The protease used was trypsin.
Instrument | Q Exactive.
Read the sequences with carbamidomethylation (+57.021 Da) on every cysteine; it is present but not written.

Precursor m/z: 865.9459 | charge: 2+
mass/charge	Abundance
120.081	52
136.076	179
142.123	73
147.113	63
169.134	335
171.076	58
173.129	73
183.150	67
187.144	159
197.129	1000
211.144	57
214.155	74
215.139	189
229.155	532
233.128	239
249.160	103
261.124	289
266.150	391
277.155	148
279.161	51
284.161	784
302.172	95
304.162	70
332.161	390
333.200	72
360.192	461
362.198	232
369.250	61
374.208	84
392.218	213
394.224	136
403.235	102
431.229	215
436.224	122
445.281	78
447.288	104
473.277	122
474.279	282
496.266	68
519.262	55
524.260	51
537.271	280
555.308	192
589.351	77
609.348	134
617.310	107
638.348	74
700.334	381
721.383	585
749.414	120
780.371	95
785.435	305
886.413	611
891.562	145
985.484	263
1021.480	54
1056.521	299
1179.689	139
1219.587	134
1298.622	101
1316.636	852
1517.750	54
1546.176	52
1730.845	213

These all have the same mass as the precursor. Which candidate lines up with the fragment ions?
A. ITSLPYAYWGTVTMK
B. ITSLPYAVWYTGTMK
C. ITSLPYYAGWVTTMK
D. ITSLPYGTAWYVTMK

ITSLPYAVWYTGTMK (B). Ion types: b and y; matched: 7 for A, 11 for B, 6 for C and 6 for D.

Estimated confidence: 99%
Assigned peaks:
- 136.076: imm Y
- 147.113: y1
- 183.150: LP-CO internal
- 187.144: a2
- 197.129: b2-H2O
- 211.144: LP internal
- 215.139: b2
- 233.128: PY-CO internal
- 261.124: PY internal
- 284.161: b3-H2O
- 302.172: b3
- 332.161: PYA internal
- 374.208: LPY internal
- 431.229: PYAV internal
- 436.224: y4
- 519.262: y5-H2O
- 537.271: y5
- 617.310: PYAVW internal
- 700.334: y6
- 780.371: PYAVWY internal
- 886.413: y7
- 985.484: y8
- 1056.521: y9
- 1219.587: y10
- 1298.622: y11-H2O
- 1316.636: y11